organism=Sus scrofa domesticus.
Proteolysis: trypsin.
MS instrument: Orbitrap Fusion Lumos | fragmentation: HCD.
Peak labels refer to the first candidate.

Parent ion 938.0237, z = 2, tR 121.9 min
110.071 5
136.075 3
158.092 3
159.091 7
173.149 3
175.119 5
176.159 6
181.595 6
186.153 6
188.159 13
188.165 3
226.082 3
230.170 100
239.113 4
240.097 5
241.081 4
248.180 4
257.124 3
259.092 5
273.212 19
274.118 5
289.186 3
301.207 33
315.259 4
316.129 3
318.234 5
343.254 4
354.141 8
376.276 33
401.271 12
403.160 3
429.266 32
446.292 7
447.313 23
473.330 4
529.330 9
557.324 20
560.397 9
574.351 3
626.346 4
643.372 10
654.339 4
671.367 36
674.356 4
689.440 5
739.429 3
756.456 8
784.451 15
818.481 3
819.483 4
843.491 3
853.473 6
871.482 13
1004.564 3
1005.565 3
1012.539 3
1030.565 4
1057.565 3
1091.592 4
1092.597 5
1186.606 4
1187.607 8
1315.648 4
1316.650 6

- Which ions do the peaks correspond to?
  - 376.276: y1 +K[TMT6plex]
- 447.313: y2 +A
- 560.397: y3 +I
- 689.440: y4 +E
- 818.481: y5 +E
- 1004.564: y6 +W
- 1091.592: y7 +S
- 301.207: b1 +[TMT6plex]-A
- 429.266: b2 +Q
- 557.324: b3 +Q
- 671.367: b4 +N
- 784.451: b5 +L
- 871.482: b6 +S
- 1057.565: b7 +W
- 1186.606: b8 +E
- 1315.648: b9 +E
- 654.339: b4-17
- 853.473: b6-18
- 273.212: a1
- 401.271: a2
- 529.330: a3
- 643.372: a4
- 756.456: a5
- 843.491: a6
- 241.081: EE-18 internal
- 257.124: QQ internal
- 259.092: EE internal
- 274.118: SW internal
- 316.129: WE internal
- 403.160: SWE internal
- 159.091: immonium W
- 230.170: intact tag
- 1005.565: y6 M+1
- 1092.597: y7 M+1
- 1316.650: b9 M+1

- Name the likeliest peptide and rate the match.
  [TMT6plex]-AQQNLSWEEIAK[TMT6plex], high